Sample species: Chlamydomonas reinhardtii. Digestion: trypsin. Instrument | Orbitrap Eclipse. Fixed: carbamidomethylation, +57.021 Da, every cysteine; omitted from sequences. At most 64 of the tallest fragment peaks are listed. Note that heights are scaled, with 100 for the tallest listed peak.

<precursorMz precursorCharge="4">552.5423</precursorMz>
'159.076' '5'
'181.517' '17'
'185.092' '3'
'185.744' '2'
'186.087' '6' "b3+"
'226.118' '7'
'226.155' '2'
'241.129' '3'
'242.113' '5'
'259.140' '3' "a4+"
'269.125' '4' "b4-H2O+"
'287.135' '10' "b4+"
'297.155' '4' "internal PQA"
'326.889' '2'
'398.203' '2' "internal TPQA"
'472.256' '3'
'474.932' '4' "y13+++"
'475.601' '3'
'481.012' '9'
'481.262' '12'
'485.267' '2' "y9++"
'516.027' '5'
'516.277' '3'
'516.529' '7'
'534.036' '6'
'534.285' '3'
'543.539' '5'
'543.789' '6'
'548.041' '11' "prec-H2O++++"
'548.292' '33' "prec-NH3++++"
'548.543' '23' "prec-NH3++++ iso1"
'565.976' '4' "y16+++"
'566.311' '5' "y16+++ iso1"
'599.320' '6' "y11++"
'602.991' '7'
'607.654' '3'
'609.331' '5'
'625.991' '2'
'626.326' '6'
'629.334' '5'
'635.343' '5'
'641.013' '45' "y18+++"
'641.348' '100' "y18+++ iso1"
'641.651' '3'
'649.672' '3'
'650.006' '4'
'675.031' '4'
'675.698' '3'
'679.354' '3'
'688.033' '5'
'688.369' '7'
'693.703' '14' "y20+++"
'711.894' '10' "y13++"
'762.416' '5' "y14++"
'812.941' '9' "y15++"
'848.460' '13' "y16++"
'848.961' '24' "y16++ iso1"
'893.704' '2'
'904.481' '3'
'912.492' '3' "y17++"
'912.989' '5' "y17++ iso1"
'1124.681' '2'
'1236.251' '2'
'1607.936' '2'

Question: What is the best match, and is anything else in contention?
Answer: GAGTPQATTPKEVASPTRGPQR
Confidence: very high, 99%
Runners-up: none in contention

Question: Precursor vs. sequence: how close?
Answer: Computed m/z 552.5436, giving -2.4 ppm error.

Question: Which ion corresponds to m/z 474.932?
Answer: Peak at m/z 474.932, assigned y13+++: the last 13 residues (PKEVASPTRGPQR), charge 3+.

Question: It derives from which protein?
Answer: Uncharacterized protein (CHLRE_10g428664v5, A0A2K3D9P4), residues 35 to 56.

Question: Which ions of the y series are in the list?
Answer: y9, y11, y13, y14, y15, y16, y17, y18 and y20.